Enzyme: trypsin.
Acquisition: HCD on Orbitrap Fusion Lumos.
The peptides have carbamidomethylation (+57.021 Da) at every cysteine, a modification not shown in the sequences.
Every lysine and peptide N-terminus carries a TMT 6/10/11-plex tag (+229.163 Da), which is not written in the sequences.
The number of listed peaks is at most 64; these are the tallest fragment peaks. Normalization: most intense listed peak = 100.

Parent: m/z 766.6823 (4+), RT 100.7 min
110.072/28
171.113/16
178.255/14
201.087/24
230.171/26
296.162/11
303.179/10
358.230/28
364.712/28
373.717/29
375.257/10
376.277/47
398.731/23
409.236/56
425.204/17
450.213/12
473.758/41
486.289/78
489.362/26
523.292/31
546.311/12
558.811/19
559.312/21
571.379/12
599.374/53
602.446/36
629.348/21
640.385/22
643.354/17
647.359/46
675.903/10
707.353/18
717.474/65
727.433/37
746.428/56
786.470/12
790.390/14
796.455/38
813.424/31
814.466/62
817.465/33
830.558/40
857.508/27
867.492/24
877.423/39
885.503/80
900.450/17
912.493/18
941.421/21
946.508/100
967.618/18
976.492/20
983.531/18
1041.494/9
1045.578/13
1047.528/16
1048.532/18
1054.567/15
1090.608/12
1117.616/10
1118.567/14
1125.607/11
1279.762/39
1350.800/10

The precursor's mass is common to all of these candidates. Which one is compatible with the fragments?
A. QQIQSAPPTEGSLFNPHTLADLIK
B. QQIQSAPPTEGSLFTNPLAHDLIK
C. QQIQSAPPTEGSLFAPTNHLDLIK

The answer is C. Series b and y, matched ions: 13 for A, 13 for B and 16 for C.

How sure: confident
Explained peaks: 110.072 [imm(H)], 230.171 [intact tag], 296.162 [PPT internal], 358.230 [b(1)], 376.277 [y(1)], 425.204 [PPTE internal], 486.289 [b(2)], 489.362 [y(2)], 571.379 [a(3)], 599.374 [b(3)], 602.446 [y(3)], 640.385 [y(9)++], 675.903 [y(10)++], 717.474 [y(4)], 727.433 [b(4)], 786.470 [a(5)], 796.455 [b(5)-H2O], 814.466 [b(5)], 830.558 [y(5)], 857.508 [a(6)], 867.492 [b(6)-H2O], 885.503 [b(6)], 967.618 [y(6)], 1279.762 [y(9)], 1350.800 [y(10)]
Likely also present: TSGATVAEVAAAVSM(+15.99)GSLM(+15.99)GAR, charge 3, m/z 766.73; its peaks: 303.179 [y(3)], 450.213 [y(4)], 546.311 [b(4)], 647.359 [b(5)], 707.353 [y(7)], 746.428 [b(6)], 817.465 [b(7)], 941.421 [y(9)], 946.508 [b(8)], 1045.578 [b(9)]